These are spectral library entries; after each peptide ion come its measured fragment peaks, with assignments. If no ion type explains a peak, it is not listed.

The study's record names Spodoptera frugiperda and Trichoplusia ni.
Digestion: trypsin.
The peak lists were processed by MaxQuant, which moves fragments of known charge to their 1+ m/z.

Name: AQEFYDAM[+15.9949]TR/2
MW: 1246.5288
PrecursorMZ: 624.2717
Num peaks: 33
120.081 6 imm(F)
136.076 9 imm(Y)
172.109 5 a2
175.119 6 y1
183.077 38 b2-17
200.103 72 b2
249.123 2 internal-EF-28
258.109 6 internal-QE
259.141 2 y2-17
276.166 5 y2
277.119 2 internal-EF
312.119 7 b3-17
329.145 29 b3
405.179 2 internal-QEF
423.202 2 y3
430.244 19 y4-64
448.217 1 a4
458.204 1 b4-18
459.188 1 b4-17
476.214 2 b4
494.241 25 y4
545.269 18 y5-64
609.266 38 y5
708.331 37 y6-64
772.331 59 y6
855.402 56 y7-64
919.398 63 y7
984.443 100 y8-64
1030.432 9 y8-18
1031.415 4 y8-17
1048.443 95 y8
1158.495 10 y9-18
1159.478 10 y9-17
Reliability: 0.99